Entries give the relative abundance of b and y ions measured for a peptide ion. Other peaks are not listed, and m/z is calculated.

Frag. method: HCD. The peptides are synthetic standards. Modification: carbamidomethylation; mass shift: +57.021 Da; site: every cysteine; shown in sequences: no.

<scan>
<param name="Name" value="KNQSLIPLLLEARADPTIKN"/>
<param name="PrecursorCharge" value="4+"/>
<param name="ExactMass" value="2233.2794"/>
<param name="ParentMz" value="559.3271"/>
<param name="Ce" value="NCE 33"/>
<MZ>1227.67 1114.59 894.54 775.95 727.42 684.40 670.88 614.34 572.34 571.32 557.80 517.63 493.27 458.24 447.77 391.23 374.24 371.20 342.71 329.19 286.67 261.16 243.15 229.62 133.06</MZ>
<rel>3.0 4.0 10.0 48.0 18.0 64.0 44.0 31.0 59.0 100.0 11.0 38.0 8.0 16.0 2.0 6.0 5.0 6.0 2.0 2.0 2.0 36.0 5.0 1.0 22.0</rel>
<ann>"y11" "y10" "b8" "y14++" "y13++" "b6" "y12++" "y11++" "y5" "b5" "y10++" "y14+++" "y9++" "b4" "b8++" "b7++" "y3" "b3" "b6++" "y9+++" "y5++" "y2" "b2" "b4++" "y1"</ann>
</scan>

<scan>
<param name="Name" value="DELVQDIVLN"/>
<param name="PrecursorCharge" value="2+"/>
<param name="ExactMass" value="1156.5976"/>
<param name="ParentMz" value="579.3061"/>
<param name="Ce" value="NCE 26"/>
<MZ>1025.55 912.47 813.40 700.31 585.29 457.23 358.16 345.21 246.14 245.08 133.06</MZ>
<rel>7.0 28.0 37.0 27.0 5.0 20.0 32.0 6.0 55.0 24.0 100.0</rel>
<ann>"b9" "b8" "b7" "b6" "b5" "b4" "b3" "y3" "y2" "b2" "y1"</ann>
</scan>

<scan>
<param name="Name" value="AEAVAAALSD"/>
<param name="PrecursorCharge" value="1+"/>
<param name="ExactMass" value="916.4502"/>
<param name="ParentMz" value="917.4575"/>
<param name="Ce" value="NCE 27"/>
<MZ>784.42 697.39 646.34 584.30 547.27 513.27 476.24 442.23 405.20 371.19 334.16 272.12 221.08 201.09</MZ>
<rel>7.0 28.0 2.0 100.0 8.0 80.0 8.0 38.0 3.0 23.0 7.0 31.0 6.0 7.0</rel>
<ann>"b9" "b8" "y7" "b7" "y6" "b6" "y5" "b5" "y4" "b4" "y3" "b3" "y2" "b2"</ann>
</scan>

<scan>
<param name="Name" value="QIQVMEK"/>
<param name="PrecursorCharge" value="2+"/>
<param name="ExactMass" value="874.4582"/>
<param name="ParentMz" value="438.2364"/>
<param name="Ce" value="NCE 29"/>
<MZ>747.41 729.36 634.32 506.26 407.20 370.21 317.67 276.16 242.15 147.11</MZ>
<rel>14.3 5.7 70.0 77.1 100.0 5.7 2.9 54.3 18.6 74.3</rel>
<ann>"y6" "b6" "y5" "y4" "y3" "b3" "y5++" "y2" "b2" "y1"</ann>
</scan>

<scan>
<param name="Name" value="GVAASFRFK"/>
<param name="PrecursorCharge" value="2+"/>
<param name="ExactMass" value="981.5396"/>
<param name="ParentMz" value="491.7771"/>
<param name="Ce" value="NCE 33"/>
<MZ>836.44 826.46 755.42 689.37 684.38 597.35 463.27 450.28 413.73 378.21 342.70 299.17 294.18 228.13 157.10 147.11</MZ>
<rel>1.0 100.0 56.0 3.0 70.0 24.0 3.0 6.0 23.0 12.0 6.0 4.0 4.0 35.0 47.0 9.0</rel>
<ann>"b8" "y7" "y6" "b7" "y5" "y4" "y8++" "y3" "y7++" "y6++" "y5++" "b4" "y2" "b3" "b2" "y1"</ann>
</scan>

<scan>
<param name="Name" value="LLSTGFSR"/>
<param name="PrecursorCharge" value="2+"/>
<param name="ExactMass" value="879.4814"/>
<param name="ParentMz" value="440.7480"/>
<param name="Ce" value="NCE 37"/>
<MZ>767.40 654.32 567.29 466.24 409.22 262.15 227.18 175.12</MZ>
<rel>19.0 100.0 15.0 17.0 5.0 3.0 12.0 16.0</rel>
<ann>"y7" "y6" "y5" "y4" "y3" "y2" "b2" "y1"</ann>
</scan>

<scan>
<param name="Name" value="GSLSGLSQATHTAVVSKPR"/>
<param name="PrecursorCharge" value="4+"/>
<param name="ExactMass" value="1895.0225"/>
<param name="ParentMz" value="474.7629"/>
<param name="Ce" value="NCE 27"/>
<MZ>857.52 819.95 776.43 756.47 747.92 691.38 685.44 647.86 586.37 584.66 583.84 548.32 546.97 542.29 520.26 517.96 498.95 497.79 487.30 461.26 432.25 429.26 400.27 389.56 345.18 343.22 332.20 293.69 272.17 258.14 244.15 145.06</MZ>
<rel>4.3 8.5 12.8 4.3 6.4 83.0 7.4 17.0 19.2 11.7 35.1 17.0 100.0 1.1 1.1 43.6 16.0 9.6 23.4 30.9 2.1 4.3 3.2 2.1 18.1 2.1 2.1 7.4 5.3 16.0 3.2 14.9</rel>
<ann>"y8" "y16++" "y15++" "y7" "y14++" "y13++" "y6" "y12++" "y5" "y17+++" "y11++" "y10++" "y16+++" "b17+++" "b11++" "y15+++" "y14+++" "y9++" "y4" "y13+++" "y12+++" "y8++" "y3" "y11+++" "b4" "y6++" "y9+++" "y5++" "y2" "b3" "y4++" "b2"</ann>
</scan>

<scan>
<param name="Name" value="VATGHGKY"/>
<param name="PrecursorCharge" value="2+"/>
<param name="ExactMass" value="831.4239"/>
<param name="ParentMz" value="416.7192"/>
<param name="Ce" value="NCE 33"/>
<MZ>733.36 662.33 561.28 504.26 367.20 331.67 326.18 310.18 252.63 182.08 171.11</MZ>
<rel>100.0 78.0 45.0 46.0 52.0 29.0 11.0 19.0 23.0 65.0 69.0</rel>
<ann>"y7" "y6" "y5" "y4" "y3" "y6++" "b7++" "y2" "y4++" "y1" "b2"</ann>
</scan>

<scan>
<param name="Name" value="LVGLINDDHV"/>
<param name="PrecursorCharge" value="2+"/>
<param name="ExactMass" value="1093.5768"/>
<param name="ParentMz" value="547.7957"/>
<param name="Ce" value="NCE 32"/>
<MZ>981.50 977.51 882.43 825.41 712.33 599.24 491.25 485.20 383.27 370.17 270.18 255.15 213.16 118.09</MZ>
<rel>8.0 2.0 100.0 4.0 26.0 23.0 3.0 5.0 4.0 5.0 20.0 9.0 23.0 5.0</rel>
<ann>"y9" "b9" "y8" "y7" "y6" "y5" "y9++" "y4" "b4" "y3" "b3" "y2" "b2" "y1"</ann>
</scan>

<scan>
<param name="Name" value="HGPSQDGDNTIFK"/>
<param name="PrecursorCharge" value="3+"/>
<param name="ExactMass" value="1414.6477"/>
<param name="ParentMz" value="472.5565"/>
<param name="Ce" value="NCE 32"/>
<MZ>1009.40 909.43 908.35 794.40 737.38 679.28 622.36 622.26 508.31 507.23 505.20 455.22 407.27 379.17 311.63 294.18 292.14 254.12 204.14 195.09 147.11</MZ>
<rel>3.1 26.8 3.1 30.9 16.5 5.2 28.9 7.2 19.6 36.1 4.1 4.1 25.8 64.9 6.2 100.0 4.1 3.1 10.3 60.8 60.8</rel>
<ann>"b10" "y8" "b9" "y7" "y6" "b7" "y5" "b6" "y4" "b5" "b10++" "y8++" "y3" "b4" "b6++" "y2" "b3" "b5++" "y3++" "b2" "y1"</ann>
</scan>